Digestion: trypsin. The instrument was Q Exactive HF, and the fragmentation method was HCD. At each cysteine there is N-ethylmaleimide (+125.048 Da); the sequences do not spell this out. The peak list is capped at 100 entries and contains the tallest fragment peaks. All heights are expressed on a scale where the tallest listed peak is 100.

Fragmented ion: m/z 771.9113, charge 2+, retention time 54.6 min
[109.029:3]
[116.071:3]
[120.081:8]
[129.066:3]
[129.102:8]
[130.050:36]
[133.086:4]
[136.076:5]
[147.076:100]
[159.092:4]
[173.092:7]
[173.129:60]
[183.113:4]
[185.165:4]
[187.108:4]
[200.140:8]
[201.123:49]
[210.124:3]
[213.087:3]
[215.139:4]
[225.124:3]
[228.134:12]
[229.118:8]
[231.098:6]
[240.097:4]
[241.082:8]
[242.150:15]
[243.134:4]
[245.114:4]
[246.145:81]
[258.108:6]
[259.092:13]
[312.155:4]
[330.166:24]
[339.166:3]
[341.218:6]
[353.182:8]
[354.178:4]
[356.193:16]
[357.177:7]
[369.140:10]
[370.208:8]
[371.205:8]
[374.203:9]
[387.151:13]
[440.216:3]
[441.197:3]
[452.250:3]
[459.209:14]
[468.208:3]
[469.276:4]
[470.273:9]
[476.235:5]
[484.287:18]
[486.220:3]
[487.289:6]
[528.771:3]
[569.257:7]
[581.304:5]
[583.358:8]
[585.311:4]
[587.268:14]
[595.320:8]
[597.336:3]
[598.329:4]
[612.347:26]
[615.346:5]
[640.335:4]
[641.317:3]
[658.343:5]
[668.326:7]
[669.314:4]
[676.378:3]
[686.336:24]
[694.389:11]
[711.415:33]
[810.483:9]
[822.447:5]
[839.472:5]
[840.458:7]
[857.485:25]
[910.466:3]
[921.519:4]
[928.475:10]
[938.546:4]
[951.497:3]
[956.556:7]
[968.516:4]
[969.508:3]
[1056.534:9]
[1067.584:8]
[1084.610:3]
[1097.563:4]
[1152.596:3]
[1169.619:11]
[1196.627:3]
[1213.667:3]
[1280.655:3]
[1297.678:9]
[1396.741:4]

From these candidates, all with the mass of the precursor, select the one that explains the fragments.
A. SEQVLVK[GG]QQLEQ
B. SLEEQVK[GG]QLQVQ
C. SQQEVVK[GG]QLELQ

Option B. Matched b and y ions stand at 2 for A, 20 for B and 2 for C.

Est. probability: 99%
Peak annotations:
147.076: y1
246.145: y2
374.203: y3
487.289: y4
615.346: y5
857.485: y6
956.556: y7
1084.610: y8
201.123: b2
330.166: b3
459.209: b4
587.268: b5
686.336: b6
928.475: b7
1056.534: b8
528.771: b8^2
1169.619: b9
585.311: b9^2
1297.678: b10
1396.741: b11
129.066: y1-18
130.050: y1-17
228.134: y2-18
229.118: y2-17
356.193: y3-18
357.177: y3-17
469.276: y4-18
840.458: y6-17
1067.584: y8-17
1196.627: y9-17
183.113: b2-18
312.155: b3-18
441.197: b4-18
569.257: b5-18
668.326: b6-18
669.314: b6-17
910.466: b7-18
1152.596: b9-17
1280.655: b10-17
640.335: b10-18^2
173.129: a2
658.343: a6
215.139: internal LE-28
225.124: internal LE-18
231.098: internal EE-28
240.097: internal EQ-18
241.082: internal EE-18
242.150: internal QL
243.134: internal LE
258.108: internal EQ
259.092: internal EE
341.218: internal LQV
369.140: internal EEQ-18
370.208: internal QLQ
371.205: internal K[GG]Q
387.151: internal EEQ
470.273: internal QVK[GG]
484.287: internal K[GG]QL
486.220: internal EEQV
583.358: internal VK[GG]QL
598.329: internal QVK[GG]Q
612.347: internal K[GG]QLQ